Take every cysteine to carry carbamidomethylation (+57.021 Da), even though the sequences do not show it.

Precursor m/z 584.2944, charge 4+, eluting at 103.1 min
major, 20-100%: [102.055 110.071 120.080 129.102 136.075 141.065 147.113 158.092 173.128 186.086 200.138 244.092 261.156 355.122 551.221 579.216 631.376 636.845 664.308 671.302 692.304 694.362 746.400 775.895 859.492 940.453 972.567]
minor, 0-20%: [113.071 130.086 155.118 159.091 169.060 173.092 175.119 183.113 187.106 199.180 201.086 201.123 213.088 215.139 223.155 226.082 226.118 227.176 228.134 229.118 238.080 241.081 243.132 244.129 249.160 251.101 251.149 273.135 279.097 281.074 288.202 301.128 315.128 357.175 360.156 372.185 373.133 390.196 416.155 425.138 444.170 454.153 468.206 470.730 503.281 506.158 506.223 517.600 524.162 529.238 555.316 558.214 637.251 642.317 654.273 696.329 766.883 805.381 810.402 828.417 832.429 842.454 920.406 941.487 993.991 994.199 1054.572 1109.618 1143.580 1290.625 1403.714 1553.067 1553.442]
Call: NAEENLIYDYHLIDKLENK - 99%
Molecular formula: C104H160N26O35
Calculated mass: 2333.1539 Da
Precursor mass error: -2.3 ppm
Matched intensity: 69%
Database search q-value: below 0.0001
Protein's organism: Homo sapiens
Measured neutral mass: 2333.148 Da
Residues whose order the peaks leave open: N1-A2
Matched peaks:
m/z 102.06: imm. E
m/z 110.07: imm. H
m/z 129.10: y1-H2O
m/z 130.09: y1-NH3
m/z 136.08: imm. Y
m/z 147.11: y1
m/z 158.09: a2
m/z 169.06: b2-NH3
m/z 173.09: int. AE-CO
m/z 186.09: b2
m/z 199.18: int. LI-CO
m/z 200.14: int. NL-CO
m/z 201.09: int. AE
m/z 201.12: int. ID-CO
m/z 215.14: int. LE-CO
m/z 223.16: int. HL-CO
m/z 226.08: int. EN-H2O
m/z 227.18: int. LI
m/z 228.13: int. NL
m/z 229.12: int. ID
m/z 243.13: int. LE
m/z 244.09: int. EN
m/z 244.13: y2-NH3
m/z 251.10: int. YD-CO
m/z 251.15: int. HL
m/z 261.16: y2
m/z 273.14: int. YH-CO
m/z 279.10: int. YD
m/z 301.13: int. YH
m/z 315.13: b3
m/z 355.12: int. EEN-H2O
m/z 357.18: int. ENL
m/z 372.19: y3-H2O
m/z 373.13: int. EEN
m/z 390.20: y3
m/z 416.16: int. DYH
m/z 444.17: b4
m/z 503.28: y4
m/z 517.60: y12³⁺
m/z 529.24: int. DYHL
m/z 555.32: y9²⁺
m/z 558.21: b5
m/z 579.22: int. YDYH
m/z 631.38: y5
m/z 636.85: y10²⁺
m/z 654.27: b6-NH3
m/z 671.30: b6
m/z 694.36: y11²⁺
m/z 746.40: y6
m/z 766.88: y12-H2O²⁺
m/z 775.90: y12²⁺
m/z 832.43: y13²⁺
m/z 842.45: y7-NH3
m/z 859.49: y7
m/z 972.57: y8
m/z 1109.62: y9

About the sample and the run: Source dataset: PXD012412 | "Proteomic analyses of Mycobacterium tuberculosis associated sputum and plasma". The study covers Mycobacterium tuberculosis and Homo sapiens. The digestion used trypsin. The instrument was Q Exactive, and the fragmentation method was HCD.